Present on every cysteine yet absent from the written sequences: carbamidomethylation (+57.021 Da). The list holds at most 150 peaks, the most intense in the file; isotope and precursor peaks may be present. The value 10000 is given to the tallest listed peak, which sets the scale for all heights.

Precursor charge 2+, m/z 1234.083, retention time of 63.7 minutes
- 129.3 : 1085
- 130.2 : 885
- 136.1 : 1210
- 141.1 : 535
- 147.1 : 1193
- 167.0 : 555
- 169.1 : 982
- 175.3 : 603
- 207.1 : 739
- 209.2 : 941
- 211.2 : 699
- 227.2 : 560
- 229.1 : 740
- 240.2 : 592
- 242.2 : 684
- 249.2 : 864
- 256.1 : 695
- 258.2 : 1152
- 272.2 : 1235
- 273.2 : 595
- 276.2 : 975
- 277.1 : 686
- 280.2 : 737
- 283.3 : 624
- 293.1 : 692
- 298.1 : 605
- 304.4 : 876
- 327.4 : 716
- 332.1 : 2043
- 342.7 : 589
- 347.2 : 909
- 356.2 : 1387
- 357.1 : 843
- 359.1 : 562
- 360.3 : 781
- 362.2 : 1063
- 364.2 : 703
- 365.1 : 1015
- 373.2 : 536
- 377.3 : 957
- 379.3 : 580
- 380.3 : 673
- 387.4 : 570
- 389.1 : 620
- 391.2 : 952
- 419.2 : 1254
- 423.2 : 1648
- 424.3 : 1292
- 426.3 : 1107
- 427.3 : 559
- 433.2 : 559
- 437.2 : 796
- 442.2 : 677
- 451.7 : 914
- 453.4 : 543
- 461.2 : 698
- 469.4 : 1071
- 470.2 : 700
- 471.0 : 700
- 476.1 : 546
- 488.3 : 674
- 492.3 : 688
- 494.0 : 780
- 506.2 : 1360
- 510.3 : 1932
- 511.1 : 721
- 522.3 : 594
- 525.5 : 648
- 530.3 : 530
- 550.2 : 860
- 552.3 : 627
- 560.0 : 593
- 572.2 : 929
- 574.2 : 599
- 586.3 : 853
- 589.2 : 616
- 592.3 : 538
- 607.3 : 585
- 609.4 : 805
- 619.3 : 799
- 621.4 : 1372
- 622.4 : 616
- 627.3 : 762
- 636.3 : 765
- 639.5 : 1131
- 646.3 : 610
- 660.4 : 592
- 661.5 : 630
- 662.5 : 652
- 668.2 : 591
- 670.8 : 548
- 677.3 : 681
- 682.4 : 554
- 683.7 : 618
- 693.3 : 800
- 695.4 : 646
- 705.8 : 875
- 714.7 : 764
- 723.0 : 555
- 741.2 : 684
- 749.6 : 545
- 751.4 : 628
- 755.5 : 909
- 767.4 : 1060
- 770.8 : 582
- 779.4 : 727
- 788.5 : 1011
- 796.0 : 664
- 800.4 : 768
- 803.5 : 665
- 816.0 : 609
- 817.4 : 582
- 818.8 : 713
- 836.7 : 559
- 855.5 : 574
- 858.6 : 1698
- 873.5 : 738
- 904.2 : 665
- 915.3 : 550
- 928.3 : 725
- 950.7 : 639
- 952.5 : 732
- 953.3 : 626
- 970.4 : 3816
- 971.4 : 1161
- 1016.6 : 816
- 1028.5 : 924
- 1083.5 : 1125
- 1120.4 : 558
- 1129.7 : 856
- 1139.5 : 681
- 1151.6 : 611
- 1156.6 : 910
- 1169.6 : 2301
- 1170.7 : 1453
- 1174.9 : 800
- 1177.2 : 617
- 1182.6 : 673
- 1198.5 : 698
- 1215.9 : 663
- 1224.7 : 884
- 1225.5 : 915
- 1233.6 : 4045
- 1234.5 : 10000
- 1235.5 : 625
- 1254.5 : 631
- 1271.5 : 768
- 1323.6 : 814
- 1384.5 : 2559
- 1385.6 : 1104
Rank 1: LPSAHTCFNQLDLPAYESFEK 99%
Modifications: only the fixed ones
Calculated monoisotopic mass: 2466.1526 Da
Share of listed intensity explained: 20%
Bonds covered: 14 of 20
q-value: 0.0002
Source protein: E3 ubiquitin-protein ligase HUWE1 (HUWE1, Q7Z6Z7)
Species: Homo sapiens
Precursor neutral mass: 2466.151 Da
Order taken from the database: L1-P2, A4-H5, F8-N9, Q10-L11, A15-E17
Identified fragments:
imm. Y 136.1
y(1) 147.1
b(2) 211.2
y(2)-H2O 258.2
y(2) 276.2
b(3)-H2O 280.2
b(3) 298.1
y(3) 423.2
b(5)-H2O 488.3
b(5) 506.2
y(4) 510.3
b(6)-H2O 589.2
b(6) 607.3
b(7) 767.4
y(7) 873.5
y(8) 970.4
y(8) isotope 971.4
b(9) 1028.5
y(9) 1083.5
b(10)-NH3 1139.5
y(10) 1198.5
b(12) 1384.5
b(12) isotope 1385.6

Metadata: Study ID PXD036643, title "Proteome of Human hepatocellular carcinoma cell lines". Sample organism: Homo sapiens. Sample conditions: run type: fraction series; strain: HCCLM3; material: cultured cells; health: hepatocellular carcinoma; medium: DMEM with 10% fetal bovine serum; extract: whole-cell lysate tryptic peptides, high-pH reversed-phase fractionated; fraction: 5. Proteins were subjected to digestion with trypsin. Data were collected with HCD fragmentation on Q Exactive HF. Fragments were measured at unit resolution, so match them within 0.5 m/z.